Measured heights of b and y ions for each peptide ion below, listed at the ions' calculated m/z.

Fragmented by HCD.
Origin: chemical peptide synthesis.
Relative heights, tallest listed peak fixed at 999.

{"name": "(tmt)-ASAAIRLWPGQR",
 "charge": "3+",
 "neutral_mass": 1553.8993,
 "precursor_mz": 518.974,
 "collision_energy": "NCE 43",
 "mz": [175.12, 229.13, 301.21, 303.18, 360.20, 388.24, 400.25, 456.80, 457.25, 459.28, 530.31, 548.82, 549.83, 584.34, 598.36, 626.87, 627.86, 643.33, 690.90, 756.42, 1096.64],
 "I": [879, 80, 150, 40, 140, 200, 609, 180, 999, 529, 859, 30, 260, 20, 20, 110, 90, 180, 70, 220, 10],
 "label": ["y1", "y4²⁺", "b1", "y2", "y3", "b2", "b6²⁺", "b7²⁺", "y4", "b3", "b4", "y9²⁺", "b8²⁺", "y10²⁺", "b9²⁺", "b10²⁺", "y11²⁺", "y5", "b11²⁺", "y6", "y9"]}

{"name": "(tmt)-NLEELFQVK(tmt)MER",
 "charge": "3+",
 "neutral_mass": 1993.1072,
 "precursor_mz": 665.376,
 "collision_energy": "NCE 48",
 "mz": [175.12, 304.16, 344.21, 435.20, 457.30, 510.30, 583.83, 586.34, 640.37, 715.38, 792.46, 828.47, 891.53, 975.53, 1019.59, 1103.59, 1166.66],
 "I": [889, 90, 869, 120, 410, 20, 50, 739, 30, 999, 70, 370, 60, 130, 40, 80, 80],
 "label": ["y1", "y2", "b1", "y3", "b2", "y6²⁺", "y7²⁺", "b3", "y8²⁺", "b4", "y4", "b5", "y5", "b6", "y6", "b7", "y7"]}

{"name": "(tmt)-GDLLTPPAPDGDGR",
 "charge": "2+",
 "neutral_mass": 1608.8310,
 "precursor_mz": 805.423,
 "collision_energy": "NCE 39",
 "mz": [175.12, 232.14, 287.19, 347.17, 402.22, 404.19, 441.21, 515.30, 519.22, 616.27, 628.39, 687.31, 729.43, 784.36, 881.41, 982.46, 994.58, 1095.54, 1208.63],
 "I": [90, 999, 60, 10, 839, 639, 10, 450, 10, 80, 430, 30, 290, 80, 270, 50, 20, 30, 60],
 "label": ["y1", "y2", "b1", "y3", "b2", "y4", "y9²⁺", "b3", "y5", "y6", "b4", "y7", "b5", "y8", "y9", "y10", "b8", "y11", "y12"]}

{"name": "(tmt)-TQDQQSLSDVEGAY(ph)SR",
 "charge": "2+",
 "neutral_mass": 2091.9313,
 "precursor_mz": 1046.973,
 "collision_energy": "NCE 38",
 "mz": [175.12, 262.15, 331.22, 459.28, 505.18, 574.30, 576.22, 633.24, 702.36, 762.28, 830.42, 861.35, 917.45, 976.38, 1030.54, 1063.41, 1117.57, 1176.49, 1232.60, 1263.53, 1331.66, 1460.71, 1517.73, 1519.64, 1588.77, 1634.67, 1918.83],
 "I": [230, 80, 280, 190, 90, 999, 50, 609, 220, 70, 250, 579, 210, 70, 140, 160, 70, 70, 350, 100, 60, 90, 20, 20, 20, 20, 20],
 "label": ["y1", "y2", "b1", "b2", "y3", "b3", "y4", "y5", "b4", "y6", "b5", "y7", "b6", "y8", "b7", "y9", "b8", "y10", "b9", "y11", "b10", "b11", "b12", "y13", "b13", "y14", "b15"]}

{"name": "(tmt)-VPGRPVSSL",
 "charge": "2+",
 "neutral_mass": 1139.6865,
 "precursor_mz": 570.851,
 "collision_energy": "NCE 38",
 "mz": [132.10, 219.13, 306.17, 320.21, 329.24, 368.74, 406.73, 418.27, 461.79, 483.31, 502.29, 505.30, 639.41, 715.41, 812.46],
 "I": [50, 120, 50, 200, 999, 10, 10, 30, 40, 40, 90, 90, 20, 10, 639],
 "label": ["y1", "y2", "y3", "b4²⁺", "b1", "b5²⁺", "y8²⁺", "b6²⁺", "b7²⁺", "b3", "y5", "b8²⁺", "b4", "y7", "y8"]}

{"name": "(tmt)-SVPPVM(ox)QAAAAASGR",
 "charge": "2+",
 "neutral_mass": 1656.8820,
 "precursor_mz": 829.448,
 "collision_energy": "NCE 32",
 "mz": [175.12, 317.20, 319.17, 390.21, 416.27, 461.25, 513.32, 532.28, 573.29, 621.82, 671.35, 674.36, 709.44, 802.42, 949.45, 984.54, 1145.57, 1242.63],
 "I": [160, 390, 10, 30, 999, 20, 40, 30, 30, 470, 20, 40, 50, 40, 20, 20, 40, 250],
 "label": ["y1", "b1", "y3", "y4", "b2", "y5", "b3", "y6", "y12²⁺", "y13²⁺", "y14²⁺", "y8", "b5", "y9", "y10", "b7", "y12", "y13"]}

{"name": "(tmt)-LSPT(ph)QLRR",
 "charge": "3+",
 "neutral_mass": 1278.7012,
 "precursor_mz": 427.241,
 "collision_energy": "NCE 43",
 "mz": [166.11, 175.12, 222.66, 286.68, 331.22, 343.25, 430.29, 444.30, 572.36],
 "I": [20, 729, 30, 60, 20, 669, 999, 30, 30],
 "label": ["y2²⁺", "y1", "y3²⁺", "y4²⁺", "y2", "b1", "b2", "y3", "y4"]}

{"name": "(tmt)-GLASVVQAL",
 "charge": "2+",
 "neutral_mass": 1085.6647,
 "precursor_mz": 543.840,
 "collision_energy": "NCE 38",
 "mz": [132.10, 203.14, 287.19, 331.20, 400.28, 471.31, 558.34, 657.41, 756.48, 884.54],
 "I": [140, 100, 20, 20, 50, 100, 500, 999, 410, 90],
 "label": ["y1", "y2", "b1", "y3", "b2", "b3", "b4", "b5", "b6", "b7"]}

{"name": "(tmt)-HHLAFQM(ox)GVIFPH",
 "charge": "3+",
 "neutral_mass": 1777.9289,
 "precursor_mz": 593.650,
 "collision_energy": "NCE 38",
 "mz": [156.08, 252.65, 253.13, 309.19, 344.71, 367.23, 400.20, 418.24, 482.27, 504.29, 513.28, 555.79, 584.30, 612.35, 617.37, 633.83, 669.37, 688.41, 835.48, 963.54],
 "I": [849, 619, 999, 559, 759, 739, 120, 170, 380, 939, 80, 190, 430, 40, 300, 140, 50, 310, 190, 70],
 "label": ["y1", "b2²⁺", "y2", "b3²⁺", "b4²⁺", "b1", "y3", "b5²⁺", "b6²⁺", "b2", "y4", "b7²⁺", "b8²⁺", "y5", "b3", "b9²⁺", "y6", "b4", "b5", "b6"]}

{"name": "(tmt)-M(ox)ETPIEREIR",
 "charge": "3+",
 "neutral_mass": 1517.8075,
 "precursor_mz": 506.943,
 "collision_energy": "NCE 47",
 "mz": [175.12, 287.18, 288.20, 351.70, 377.21, 408.24, 417.25, 456.77, 506.25, 507.29, 571.81, 573.35, 607.30, 702.39, 912.53],
 "I": [879, 240, 999, 30, 80, 20, 180, 599, 70, 160, 80, 30, 50, 10, 30],
 "label": ["y1", "y4²⁺", "y2", "y5²⁺", "b1", "y6²⁺", "y3", "y7²⁺", "b2", "y8²⁺", "y9²⁺", "y4", "b3", "y5", "y7"]}

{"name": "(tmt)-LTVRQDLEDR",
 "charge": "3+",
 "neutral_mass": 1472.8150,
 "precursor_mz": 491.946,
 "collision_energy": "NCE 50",
 "mz": [175.12, 290.15, 343.25, 350.24, 414.27, 419.19, 444.30, 471.78, 528.32, 532.27, 543.37, 647.30, 775.36],
 "I": [999, 210, 390, 70, 10, 70, 390, 170, 30, 200, 70, 50, 30],
 "label": ["y1", "y2", "b1", "b4²⁺", "b5²⁺", "y3", "b2", "b6²⁺", "b7²⁺", "y4", "b3", "y5", "y6"]}

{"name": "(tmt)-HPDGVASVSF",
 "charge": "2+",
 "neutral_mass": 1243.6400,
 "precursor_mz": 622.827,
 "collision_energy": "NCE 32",
 "mz": [166.09, 253.12, 367.23, 368.20, 403.72, 447.24, 540.29, 579.31, 636.33, 735.40, 806.44, 893.47, 992.54],
 "I": [513, 756, 567, 783, 999, 621, 189, 243, 297, 594, 486, 756, 297],
 "label": ["y1", "y2", "b1", "b5²⁺", "b6²⁺", "b7²⁺", "b9²⁺", "b3", "b4", "b5", "b6", "b7", "b8"]}

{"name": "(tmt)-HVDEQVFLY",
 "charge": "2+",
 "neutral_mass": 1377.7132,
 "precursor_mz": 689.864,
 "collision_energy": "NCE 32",
 "mz": [182.08, 295.17, 355.69, 367.23, 419.72, 466.30, 469.25, 581.32, 710.37, 838.43, 937.49, 1084.56],
 "I": [40, 70, 60, 40, 999, 60, 250, 90, 100, 320, 210, 80],
 "label": ["y1", "y2", "b4²⁺", "b1", "b5²⁺", "b2", "b6²⁺", "b3", "b4", "b5", "b6", "b7"]}

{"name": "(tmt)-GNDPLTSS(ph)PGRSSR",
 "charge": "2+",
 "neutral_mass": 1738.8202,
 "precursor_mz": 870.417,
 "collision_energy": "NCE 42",
 "mz": [175.12, 262.15, 287.19, 349.18, 401.23, 516.26, 613.31, 659.36, 726.40, 827.45, 914.48],
 "I": [60, 10, 50, 40, 100, 999, 40, 70, 40, 50, 20],
 "label": ["y1", "y2", "b1", "y3", "b2", "b3", "b4", "y6", "b5", "b6", "b7"]}